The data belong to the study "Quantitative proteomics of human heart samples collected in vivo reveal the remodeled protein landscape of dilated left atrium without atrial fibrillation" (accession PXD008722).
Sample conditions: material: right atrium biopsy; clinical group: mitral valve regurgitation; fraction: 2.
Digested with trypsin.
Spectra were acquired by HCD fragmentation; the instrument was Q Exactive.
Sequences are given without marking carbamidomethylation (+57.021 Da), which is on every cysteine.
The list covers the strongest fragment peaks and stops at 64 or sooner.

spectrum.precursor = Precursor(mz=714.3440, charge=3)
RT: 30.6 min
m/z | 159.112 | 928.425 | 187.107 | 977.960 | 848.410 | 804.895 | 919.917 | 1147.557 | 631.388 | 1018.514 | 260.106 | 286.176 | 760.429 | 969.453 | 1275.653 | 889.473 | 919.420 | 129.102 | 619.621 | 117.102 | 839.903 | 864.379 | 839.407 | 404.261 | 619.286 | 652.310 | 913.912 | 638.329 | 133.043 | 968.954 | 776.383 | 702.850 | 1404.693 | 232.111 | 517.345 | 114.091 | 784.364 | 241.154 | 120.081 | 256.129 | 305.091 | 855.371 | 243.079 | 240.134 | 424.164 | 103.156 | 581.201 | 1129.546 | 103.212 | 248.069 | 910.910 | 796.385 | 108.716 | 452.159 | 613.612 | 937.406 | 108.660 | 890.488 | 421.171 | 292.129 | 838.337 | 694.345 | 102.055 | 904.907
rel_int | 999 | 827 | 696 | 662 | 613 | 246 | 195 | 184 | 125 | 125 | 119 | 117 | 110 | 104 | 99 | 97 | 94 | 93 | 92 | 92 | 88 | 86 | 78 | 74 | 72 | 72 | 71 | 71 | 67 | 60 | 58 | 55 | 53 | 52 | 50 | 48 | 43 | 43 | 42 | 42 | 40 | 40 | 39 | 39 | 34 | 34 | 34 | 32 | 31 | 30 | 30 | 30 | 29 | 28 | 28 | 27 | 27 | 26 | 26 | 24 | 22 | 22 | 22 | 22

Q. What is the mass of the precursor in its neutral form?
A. That works out to 2140.010 Da: (m/z − 1.00728) × 3.

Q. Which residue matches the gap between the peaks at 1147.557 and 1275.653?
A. The step is 128.096; lysine (K) has residue mass 128.095 and matches it.

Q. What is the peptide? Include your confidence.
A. SVVCSGFEKEEEENLTRK (prob. 0.99)

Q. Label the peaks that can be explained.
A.
mz,ion
102.055,E immonium
120.081,F immonium
129.102,y1-H2O
133.043,C(cam) immonium
159.112,a2
187.107,b2
232.111,VC-CO internal
248.069,CS internal
260.106,VC internal
286.176,b3
292.129,SGF internal
305.091,CSG internal
404.261,y3
421.171,SGFE internal
452.159,CSGF internal
517.345,y4
619.286,y15^3
619.621,y15^3+i
631.388,y5
638.329,y10^2
652.310,y16^3
702.850,y11^2
760.429,y6
776.383,y12^2
796.385,y13-NH3^2
804.895,y13^2
839.407,y14-H2O^2
839.903,y14-NH3^2
848.410,y14^2
889.473,y7
910.910,b16-H2O^2
919.420,y15-H2O^2
919.917,y15-H2O^2+i
928.425,y15^2
968.954,y16-H2O^2
969.453,y16-NH3^2
977.960,y16^2
1018.514,y8
1129.546,y9-H2O
1147.557,y9
1275.653,y10
1404.693,y11